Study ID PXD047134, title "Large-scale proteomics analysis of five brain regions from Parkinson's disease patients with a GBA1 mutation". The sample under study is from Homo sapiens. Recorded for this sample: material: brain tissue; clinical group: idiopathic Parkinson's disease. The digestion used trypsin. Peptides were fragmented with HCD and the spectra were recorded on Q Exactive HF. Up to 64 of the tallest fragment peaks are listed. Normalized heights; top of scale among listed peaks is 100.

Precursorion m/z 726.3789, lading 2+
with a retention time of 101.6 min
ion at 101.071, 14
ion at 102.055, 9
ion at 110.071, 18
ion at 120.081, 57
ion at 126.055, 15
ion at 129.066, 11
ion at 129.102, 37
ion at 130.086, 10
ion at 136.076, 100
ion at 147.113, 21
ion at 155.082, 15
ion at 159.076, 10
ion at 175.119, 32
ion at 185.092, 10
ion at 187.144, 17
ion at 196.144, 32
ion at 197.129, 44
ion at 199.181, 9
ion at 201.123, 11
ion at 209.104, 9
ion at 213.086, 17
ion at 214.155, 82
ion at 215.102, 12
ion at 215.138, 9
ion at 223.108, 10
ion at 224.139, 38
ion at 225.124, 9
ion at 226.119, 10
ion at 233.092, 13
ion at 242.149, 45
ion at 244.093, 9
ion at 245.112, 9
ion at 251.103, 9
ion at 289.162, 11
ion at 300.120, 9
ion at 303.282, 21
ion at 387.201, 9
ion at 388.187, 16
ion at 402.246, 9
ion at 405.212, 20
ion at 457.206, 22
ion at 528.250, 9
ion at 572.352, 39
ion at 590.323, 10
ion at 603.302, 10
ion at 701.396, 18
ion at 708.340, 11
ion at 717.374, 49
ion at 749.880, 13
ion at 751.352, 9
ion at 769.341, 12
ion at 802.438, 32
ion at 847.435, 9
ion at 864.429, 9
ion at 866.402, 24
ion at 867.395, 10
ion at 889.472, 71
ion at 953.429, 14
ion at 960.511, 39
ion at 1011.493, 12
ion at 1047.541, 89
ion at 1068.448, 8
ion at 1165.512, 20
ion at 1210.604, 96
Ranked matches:
- QLYSASTEGLLNR | very high, 99%
Modifications: none
Formula: C62H102N18O22
Calculated mass: 1450.7416 Da
Error: +1.1 ppm
Share of listed intensity explained: 59%
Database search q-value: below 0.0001
Observed mass: 1450.743 Da
Matched peaks:
101.071	a1
102.055	E immonium
136.076	Y immonium
159.076	internal SA
175.119	y1
214.155	a2
223.108	internal YS-CO
224.139	b2-H2O
225.124	b2-NH3
233.092	internal YS-H2O
242.149	b2
251.103	internal YS
289.162	y2
387.201	b3-H2O
388.187	b3-NH3
402.246	y3
405.212	b3
572.352	y5
701.396	y6
717.374	precursor-H2O²⁺
751.352	b7
802.438	y7
889.472	y8
960.511	y9
1047.541	y10
1210.604	y11